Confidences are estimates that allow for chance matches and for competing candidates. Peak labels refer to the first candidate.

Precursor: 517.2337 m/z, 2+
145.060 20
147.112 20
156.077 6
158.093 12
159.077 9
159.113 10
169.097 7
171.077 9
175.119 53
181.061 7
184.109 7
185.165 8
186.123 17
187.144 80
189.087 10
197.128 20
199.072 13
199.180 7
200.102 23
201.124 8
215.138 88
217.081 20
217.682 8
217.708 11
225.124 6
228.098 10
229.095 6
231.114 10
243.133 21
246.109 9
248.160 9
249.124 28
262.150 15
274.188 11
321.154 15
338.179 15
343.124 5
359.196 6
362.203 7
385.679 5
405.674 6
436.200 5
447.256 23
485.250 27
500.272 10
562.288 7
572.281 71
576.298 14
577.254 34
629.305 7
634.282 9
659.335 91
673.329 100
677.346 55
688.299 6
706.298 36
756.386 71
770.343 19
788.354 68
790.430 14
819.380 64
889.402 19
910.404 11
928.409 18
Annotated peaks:
- y1 +R, 175.119
- y2 +Y, 338.179
- y3 +F, 485.250
- y4 +S, 572.281
- y5 +T, 673.329
- y6 +D, 788.354
- y7 +T, 889.402
- b2 +SG, 145.060
- b3 +T, 246.109
- y1-NH3, 158.093
- y2-NH3, 321.154
- y6-H2O, 770.343
- y6-H2O²⁺, 385.679
- y7-H2O²⁺, 436.200
- y8-H2O, 928.409
- b3-H2O, 228.098
- b4-H2O, 343.124
Assignment: SGTDTSFYR
Estimated confidence: confident, 99%
Not ruled out: none
Elemental formula: C44H64N12O17
Calculated mass: 1032.4512 Da
Precursor error: +1.6 ppm
Protein: von Willebrand factor A domain-containing protein 8 (VWA8, A3KMH1)
Species: Homo sapiens
Precursor neutral mass: 1032.453 Da
Order not fixed by the main ion series: S1-G2

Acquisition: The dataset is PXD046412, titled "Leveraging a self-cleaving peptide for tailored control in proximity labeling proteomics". Sample from Homo sapiens. Conditions of this sample: material: cells; extract: streptavidin pull-down of biotinylated proteins. Digest: trypsin. Run on Q Exactive HF. Fragment peaks have been charge-reduced to 1+ wherever their charge could be determined.